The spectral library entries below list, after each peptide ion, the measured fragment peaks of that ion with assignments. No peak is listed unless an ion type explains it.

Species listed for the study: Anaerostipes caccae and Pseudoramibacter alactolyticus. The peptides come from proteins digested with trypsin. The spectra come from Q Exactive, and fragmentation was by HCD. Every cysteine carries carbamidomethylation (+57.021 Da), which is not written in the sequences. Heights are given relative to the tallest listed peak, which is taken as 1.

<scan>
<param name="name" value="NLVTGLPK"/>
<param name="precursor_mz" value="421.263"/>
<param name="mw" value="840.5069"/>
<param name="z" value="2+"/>
<mz>70.066 72.081 74.061 84.081 86.097 87.056 129.102 130.086 147.113 183.113 200.139 201.124 226.155 228.134 240.134 244.166 258.145 327.203 357.248 371.230 414.271 515.319 614.387</mz>
<y>0.238 0.602 0.040 0.152 0.875 0.124 0.162 0.046 0.113 0.233 1.000 0.033 0.112 0.228 0.082 0.795 0.048 0.064 0.032 0.037 0.077 0.325 0.331</y>
<annotation>"immonium P" "immonium V" "immonium T" "immonium K-NH3" "immonium L/I" "a1" "y1-H2O" "y1-NH3" "y1" "VT-H2O internal" "a2" "VT internal" "y2-H2O" "b2" "VTG-H2O internal" "y2" "VTG internal" "b3" "y3" "LVTG internal" "y4" "y5" "y6"</annotation>
</scan>
Reliability: secure, 99%

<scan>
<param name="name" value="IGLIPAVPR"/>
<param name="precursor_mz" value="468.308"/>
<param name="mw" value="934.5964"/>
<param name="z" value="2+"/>
<mz>70.066 72.081 86.097 143.117 158.093 169.097 171.113 175.119 255.145 256.200 268.166 270.169 272.172 284.197 442.277 539.330 652.419 765.495 822.521</mz>
<y>0.107 0.147 1.000 0.020 0.014 0.044 0.119 0.032 0.090 0.017 0.030 0.132 0.055 0.370 0.056 0.936 0.070 0.021 0.087</y>
<annotation>"immonium P" "immonium V" "immonium L/I" "a2" "y1-NH3" "PA internal" "b2" "y1" "y2-NH3" "a3" "PAV internal" "y5^2" "y2" "b3" "y4" "y5" "y6" "y7" "y8"</annotation>
</scan>
Reliability: secure, 99%